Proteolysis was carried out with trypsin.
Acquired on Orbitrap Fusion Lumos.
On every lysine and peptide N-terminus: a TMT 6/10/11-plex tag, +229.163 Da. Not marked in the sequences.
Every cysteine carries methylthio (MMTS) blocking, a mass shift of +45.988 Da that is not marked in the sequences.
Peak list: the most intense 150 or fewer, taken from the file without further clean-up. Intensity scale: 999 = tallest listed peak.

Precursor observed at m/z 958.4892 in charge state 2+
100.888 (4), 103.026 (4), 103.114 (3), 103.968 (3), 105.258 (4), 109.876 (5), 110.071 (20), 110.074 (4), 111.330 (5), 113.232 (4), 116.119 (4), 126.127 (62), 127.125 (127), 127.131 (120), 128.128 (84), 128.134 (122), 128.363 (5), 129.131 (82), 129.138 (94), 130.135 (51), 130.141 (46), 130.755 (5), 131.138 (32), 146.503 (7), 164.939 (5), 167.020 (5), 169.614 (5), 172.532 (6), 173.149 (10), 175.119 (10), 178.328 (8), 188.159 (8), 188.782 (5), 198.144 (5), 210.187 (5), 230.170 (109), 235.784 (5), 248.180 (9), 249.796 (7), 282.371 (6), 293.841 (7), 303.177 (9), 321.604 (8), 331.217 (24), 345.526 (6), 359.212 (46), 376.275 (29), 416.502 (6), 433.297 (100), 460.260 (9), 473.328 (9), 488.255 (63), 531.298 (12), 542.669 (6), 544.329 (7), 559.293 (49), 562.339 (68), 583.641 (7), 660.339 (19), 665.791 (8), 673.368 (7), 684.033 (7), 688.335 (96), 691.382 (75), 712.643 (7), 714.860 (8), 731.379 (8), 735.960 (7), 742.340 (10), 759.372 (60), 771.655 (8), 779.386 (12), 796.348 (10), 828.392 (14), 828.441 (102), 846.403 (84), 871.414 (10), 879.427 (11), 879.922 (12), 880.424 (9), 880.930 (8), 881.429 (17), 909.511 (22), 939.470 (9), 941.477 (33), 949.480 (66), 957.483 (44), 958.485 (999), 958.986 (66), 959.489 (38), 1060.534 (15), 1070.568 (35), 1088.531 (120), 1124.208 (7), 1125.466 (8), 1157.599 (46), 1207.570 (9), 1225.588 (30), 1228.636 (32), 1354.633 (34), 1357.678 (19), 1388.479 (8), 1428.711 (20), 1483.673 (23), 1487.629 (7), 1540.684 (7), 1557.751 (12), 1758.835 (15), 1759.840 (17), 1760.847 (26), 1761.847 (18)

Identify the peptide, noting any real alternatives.
EEAEASLEHEEGK (confidence 99%)

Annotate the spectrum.
y1+ at 376.275 | y2+ at 433.297 | y3+ at 562.339 | y4+ at 691.382 | y5+ at 828.441 | y7+ at 1070.568 | y8+ at 1157.599 | y9+ at 1228.636 | y10+ at 1357.678 | y11+ at 1428.711 | y11++ at 714.860 | y12+ at 1557.751 | y12++ at 779.386 | b1+ at 359.212 | b2+ at 488.255 | b3+ at 559.293 | b4+ at 688.335 | b5+ at 759.372 | b6+ at 846.403 | b8+ at 1088.531 | b9+ at 1225.588 | b10+ at 1354.633 | b11+ at 1483.673 | b11++ at 742.340 | b12+ at 1540.684 | y3-H2O+ at 544.329 | y4-H2O+ at 673.368 | y6-H2O+ at 939.470 | b6-H2O+ at 828.392 | b7-H2O+ at 941.477 | b9-H2O+ at 1207.570 | a1+ at 331.217 | a2+ at 460.260 | a3+ at 531.298 | a4+ at 660.339 | a5+ at 731.379 | a8+ at 1060.534 | prec-H2O++ at 949.480 | prec++ at 958.485 | imm H at 110.071 | tag ion at 230.170 | reporter ion at 126.127 | reporter ion at 127.125 | reporter ion at 127.131 | reporter ion at 128.128 | reporter ion at 128.134 | reporter ion at 129.131 | reporter ion at 129.138 | reporter ion at 130.135 | reporter ion at 130.141 | reporter ion at 131.138 | prec++ M+1 at 958.986 | prec++ M+2 at 959.489